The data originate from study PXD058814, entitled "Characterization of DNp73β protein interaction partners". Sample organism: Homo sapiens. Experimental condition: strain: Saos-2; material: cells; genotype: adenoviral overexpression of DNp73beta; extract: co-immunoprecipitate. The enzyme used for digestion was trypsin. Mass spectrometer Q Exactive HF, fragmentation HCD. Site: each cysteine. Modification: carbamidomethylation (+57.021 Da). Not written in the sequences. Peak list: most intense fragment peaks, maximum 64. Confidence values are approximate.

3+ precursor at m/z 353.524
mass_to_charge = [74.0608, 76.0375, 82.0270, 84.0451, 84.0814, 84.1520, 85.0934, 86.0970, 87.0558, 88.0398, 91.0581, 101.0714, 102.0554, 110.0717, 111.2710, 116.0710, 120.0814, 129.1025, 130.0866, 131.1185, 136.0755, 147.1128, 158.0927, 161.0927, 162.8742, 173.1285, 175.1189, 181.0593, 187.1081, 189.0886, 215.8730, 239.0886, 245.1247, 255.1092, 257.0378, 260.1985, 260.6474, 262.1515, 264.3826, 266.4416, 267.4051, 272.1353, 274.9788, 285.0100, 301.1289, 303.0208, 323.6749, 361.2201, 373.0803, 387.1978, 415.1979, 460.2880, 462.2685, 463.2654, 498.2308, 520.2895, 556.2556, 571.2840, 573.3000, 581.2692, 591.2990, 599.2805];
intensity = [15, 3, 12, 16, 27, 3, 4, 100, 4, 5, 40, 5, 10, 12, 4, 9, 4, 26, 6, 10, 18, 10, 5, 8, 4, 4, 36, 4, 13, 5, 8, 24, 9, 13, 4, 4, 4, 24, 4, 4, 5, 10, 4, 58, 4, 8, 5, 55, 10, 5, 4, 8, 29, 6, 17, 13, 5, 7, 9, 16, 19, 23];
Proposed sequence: DRPETVVSR
P(correct): 99%
Next best: none close
Mods: none
Calculated mass: 1057.5516 Da
Intensity explained: 33%
Cleavages seen: 6 of 8
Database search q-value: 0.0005
Order not shown by the fragments: D1-R2, P3-E4
Assigned peaks: 175.1189 y1+ | 262.1515 y2+ | 361.2201 y3+ | 460.2880 y4+ | 272.1353 b2+ | 498.2308 b4+ | 599.2805 b5+ | 158.0927 y1-NH3+ | 245.1247 y2-NH3+ | 463.2654 y8-H2O++ | 255.1092 b2-NH3+ | 581.2692 b5-H2O+ | 88.0398 a1+ | 571.2840 a5+ | 74.0608 immonium T | 84.0451 immonium E-H2O | 102.0554 immonium E